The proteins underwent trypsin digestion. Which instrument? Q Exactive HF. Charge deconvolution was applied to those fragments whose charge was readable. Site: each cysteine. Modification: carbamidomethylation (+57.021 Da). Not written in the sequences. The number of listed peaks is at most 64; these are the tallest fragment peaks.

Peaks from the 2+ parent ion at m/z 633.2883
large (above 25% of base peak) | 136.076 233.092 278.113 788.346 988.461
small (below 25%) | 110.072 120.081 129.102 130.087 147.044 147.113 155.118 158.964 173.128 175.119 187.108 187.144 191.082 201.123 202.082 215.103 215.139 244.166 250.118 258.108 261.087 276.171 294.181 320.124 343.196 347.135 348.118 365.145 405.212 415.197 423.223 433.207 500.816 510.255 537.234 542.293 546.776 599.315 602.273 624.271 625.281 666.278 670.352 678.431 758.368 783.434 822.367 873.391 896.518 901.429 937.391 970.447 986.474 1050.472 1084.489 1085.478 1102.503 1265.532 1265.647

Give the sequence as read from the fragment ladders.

The precursor ion at m/z 633.2883 carries charge 2+, so its neutral mass is 1264.562 Da.

Stepping through the y ions from the C-terminus, beginning from water plus a proton (19.018):
y1 147.113: +128.095 = K
y2 294.181: +147.068 = F
y3 423.223: +129.042 = E
y4 510.255: +87.032 = S
y5 625.281: +115.026 = D
y6 788.346: +163.065 = Y
y7 901.429: +113.083 = L/I
y8 988.461: +87.032 = S
y9 1102.503: +114.042 = N
The whole peptide (MH+) lies 163.07 above the last y ion, matching Y

Start at 1.007 (a proton) and follow the b series from the N-terminus:
b2 278.113: +277.106 = a gap that fits N + Y (order open)
b3 365.145: +87.032 = S

Match: YNSIYDSEFK, calculated mass 1264.561 Da. The masses do not tell L from I, so that choice is not read from the ladders.

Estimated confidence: near certain
Fragment assignments: y1 (147.11), y2 (294.18), y3 (423.22), y4 (510.26), y5 (625.28), y6 (788.35), y7 (901.43), y8 (988.46), y9 (1102.50), b2 (278.11), b3 (365.15), y1-H2O (129.10), y1-NH3 (130.09), y2-H2O (276.17), y3-H2O (405.21), y8-H2O (970.45), y9-H2O (1084.49), y9-NH3 (1085.48), b2-NH3 (261.09), b3-H2O (347.14), b3-NH3 (348.12), a2 (250.12), internal-SI-CO (173.13), internal-SI (201.12), internal-NS (202.08), imm F (120.08), imm Y (136.08)